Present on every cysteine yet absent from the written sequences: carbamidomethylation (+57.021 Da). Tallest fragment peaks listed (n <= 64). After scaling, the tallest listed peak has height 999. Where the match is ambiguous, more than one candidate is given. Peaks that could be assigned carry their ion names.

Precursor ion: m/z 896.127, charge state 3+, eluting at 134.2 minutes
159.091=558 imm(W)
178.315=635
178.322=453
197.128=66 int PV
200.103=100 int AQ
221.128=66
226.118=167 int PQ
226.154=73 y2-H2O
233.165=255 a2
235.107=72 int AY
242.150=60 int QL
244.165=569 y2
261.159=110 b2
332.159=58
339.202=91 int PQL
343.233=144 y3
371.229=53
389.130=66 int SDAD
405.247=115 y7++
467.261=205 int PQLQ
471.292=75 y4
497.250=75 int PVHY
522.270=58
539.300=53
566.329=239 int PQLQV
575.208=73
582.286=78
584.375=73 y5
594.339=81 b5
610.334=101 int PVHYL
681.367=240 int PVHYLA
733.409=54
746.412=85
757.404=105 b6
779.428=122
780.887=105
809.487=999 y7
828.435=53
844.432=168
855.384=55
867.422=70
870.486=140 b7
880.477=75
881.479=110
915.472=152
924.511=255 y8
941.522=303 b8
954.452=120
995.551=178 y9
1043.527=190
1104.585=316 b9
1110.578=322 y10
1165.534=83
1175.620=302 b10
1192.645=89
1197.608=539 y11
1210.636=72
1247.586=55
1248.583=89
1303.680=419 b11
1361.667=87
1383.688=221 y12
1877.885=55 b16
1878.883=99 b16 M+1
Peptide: LFPVHYLAYAQWSDADPQLQVPK
Match confidence: 99%
Mods: none
Calculated mass: 2685.3591 Da
Explained intensity: 70%
Backbone bonds with an ion: 17 of 22
Observed mass: 2685.359 Da
Residues whose order the peaks leave open: L1-F2, P3-H5, P17-Q18, P22-K23

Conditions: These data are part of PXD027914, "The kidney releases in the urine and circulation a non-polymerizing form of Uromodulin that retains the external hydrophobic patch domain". Conditions of this sample: organism: Homo sapiens; method: Orbitrap Fusion Lumos, trypsin digest, EThcD. Cleaved with trypsin. Peptide fragmentation: HCD.